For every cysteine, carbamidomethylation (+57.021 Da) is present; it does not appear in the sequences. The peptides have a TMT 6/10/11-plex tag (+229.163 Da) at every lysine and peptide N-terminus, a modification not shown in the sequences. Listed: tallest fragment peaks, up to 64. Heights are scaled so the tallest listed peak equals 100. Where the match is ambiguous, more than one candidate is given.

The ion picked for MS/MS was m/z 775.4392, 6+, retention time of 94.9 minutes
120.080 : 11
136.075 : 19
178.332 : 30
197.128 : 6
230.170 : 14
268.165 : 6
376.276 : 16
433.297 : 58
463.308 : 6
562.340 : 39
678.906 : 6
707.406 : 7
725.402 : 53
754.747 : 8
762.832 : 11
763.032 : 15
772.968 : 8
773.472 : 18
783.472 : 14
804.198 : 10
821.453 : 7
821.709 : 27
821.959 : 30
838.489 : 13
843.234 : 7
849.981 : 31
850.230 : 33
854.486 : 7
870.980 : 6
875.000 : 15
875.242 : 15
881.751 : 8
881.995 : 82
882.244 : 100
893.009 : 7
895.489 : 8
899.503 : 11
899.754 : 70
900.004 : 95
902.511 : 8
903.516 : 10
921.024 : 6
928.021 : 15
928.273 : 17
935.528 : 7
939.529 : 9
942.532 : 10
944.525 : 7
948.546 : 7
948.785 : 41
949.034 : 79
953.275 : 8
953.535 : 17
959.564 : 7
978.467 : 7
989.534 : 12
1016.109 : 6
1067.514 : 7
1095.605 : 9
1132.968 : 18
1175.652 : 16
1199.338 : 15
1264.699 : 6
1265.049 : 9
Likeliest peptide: TTDLLTDWEKTKPVTGNLRPEEALQALTIYEGK (good)
PTMs: only the fixed ones
Molecular formula: C198[13C]16H348N46[15N]4O63
Calculated mass: 4646.5982 Da
Precursor mass error: -1.4 ppm
Protein: Cytoplasmic dynein 1 heavy chain 1 (DYNC1H1, Q14204)
Protein's organism: Homo sapiens
Neutral mass: 4646.592 Da
Order not shown by the fragments: T1-D7, W8-T11, P13-L24
Labelled peaks: 136.075 = imm. Y, 230.170 = whole tag, 376.276 = y1+, 433.297 = y2+, 562.340 = y3+, 707.406 = b12+++, 725.402 = y4+, 821.453 = y5-NH3+, 838.489 = y5+, 881.995 = b11++, 939.529 = y6+, 989.534 = b7+, 1132.968 = b24+++, 1175.652 = b25+++, 1199.338 = b26+++, 1264.699 = y21++

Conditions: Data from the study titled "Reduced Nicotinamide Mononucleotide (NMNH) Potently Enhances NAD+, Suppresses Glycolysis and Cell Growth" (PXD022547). The sample was sourced from Homo sapiens. Digestion protease: trypsin. Instrument: Orbitrap Fusion Lumos (fragmentation by HCD).